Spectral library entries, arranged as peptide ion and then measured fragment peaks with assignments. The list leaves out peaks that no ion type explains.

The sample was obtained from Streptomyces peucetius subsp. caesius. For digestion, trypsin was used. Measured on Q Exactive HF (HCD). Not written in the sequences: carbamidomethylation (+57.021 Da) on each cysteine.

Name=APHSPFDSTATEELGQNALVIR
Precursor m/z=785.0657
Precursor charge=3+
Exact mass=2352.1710
mass/charge & INTENSITY & label \\
175.119 & 27 & y1 \\
225.098 & 10 & internal HS \\
231.098 & 11 & internal TE \\
235.119 & 10 & internal PH \\
259.093 & 7 & internal EE \\
288.203 & 27 & y2 \\
299.174 & 7 & internal LGQ \\
360.143 & 9 & internal TEE \\
387.274 & 23 & y3 \\
500.357 & 17 & y4 \\
547.750 & 6 & b11-H2O^2 \\
571.397 & 17 & y5 \\
612.270 & 6 & b12-H2O^2 \\
681.301 & 6 & internal PHSPFD \\
685.439 & 32 & y6 \\
752.334 & 7 & b7 \\
796.460 & 6 & y7-NH3 \\
813.493 & 16 & y7 \\
853.484 & 11 & y8-NH3 \\
870.514 & 100 & y8 \\
983.602 & 24 & y9 \\
1011.460 & 12 & b10 \\
1112.636 & 11 & y10 \\
1342.725 & 6 & y12 \\
1370.581 & 9 & b13 \\
Estimated confidence: 99%

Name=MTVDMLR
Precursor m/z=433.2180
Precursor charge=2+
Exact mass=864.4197
mass/charge & INTENSITY & label \\
72.081 & 90 & V immonium \\
74.061 & 5 & T immonium \\
86.097 & 100 & L/I immonium \\
104.053 & 69 & M immonium \\
173.129 & 17 & internal TV-CO \\
175.119 & 44 & y1 \\
183.112 & 5 & internal TV-H2O \\
201.123 & 7 & internal TV \\
205.101 & 30 & a2 \\
215.084 & 15 & b2-H2O \\
233.096 & 16 & b2 \\
271.177 & 5 & y2-NH3 \\
288.202 & 8 & y2 \\
419.242 & 41 & y3 \\
534.270 & 34 & y4 \\
633.339 & 36 & y5 \\
734.380 & 16 & y6 \\
Estimated confidence: 99%

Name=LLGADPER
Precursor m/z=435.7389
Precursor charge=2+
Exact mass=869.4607
mass/charge & INTENSITY & label \\
70.066 & 8 & P immonium \\
86.097 & 100 & L/I immonium \\
88.040 & 2 & D immonium \\
143.118 & 5 & internal LG-CO \\
171.112 & 5 & internal LG \\
175.119 & 14 & y1 \\
199.181 & 52 & a2 \\
227.175 & 11 & b2 \\
284.195 & 3 & b3 \\
383.207 & 3 & y3-H2O \\
384.187 & 6 & y3-NH3 \\
401.214 & 53 & y3 \\
516.244 & 4 & y4 \\
587.282 & 3 & y5 \\
644.301 & 31 & y6 \\
757.388 & 3 & y7 \\
Estimated confidence: 99%

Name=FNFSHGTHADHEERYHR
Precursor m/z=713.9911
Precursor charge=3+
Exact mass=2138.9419
mass/charge & INTENSITY & label \\
175.119 & 92 & y1 \\
225.099 & 11 & internal SH \\
234.124 & 16 & a2 \\
245.092 & 19 & b2-NH3 \\
262.119 & 79 & b2 \\
316.174 & 10 & y4^2 \\
380.696 & 21 & y5^2 \\
409.190 & 8 & b3 \\
505.237 & 9 & y7-NH3^2 \\
513.747 & 100 & y7^2 \\
577.931 & 9 & y14^3 \\
626.951 & 11 & y15^3 \\
675.309 & 17 & y10^2 \\
725.831 & 10 & y11^2 \\
745.832 & 16 & y12-NH3^2 \\
754.343 & 58 & y12^2 \\
822.868 & 34 & y13^2 \\
857.382 & 11 & y14-H2O^2 \\
866.388 & 27 & y14^2 \\
866.892 & 38 & y14^2 iso1 \\
939.916 & 20 & y15^2 \\
1026.488 & 19 & y7 \\
Estimated confidence: 99%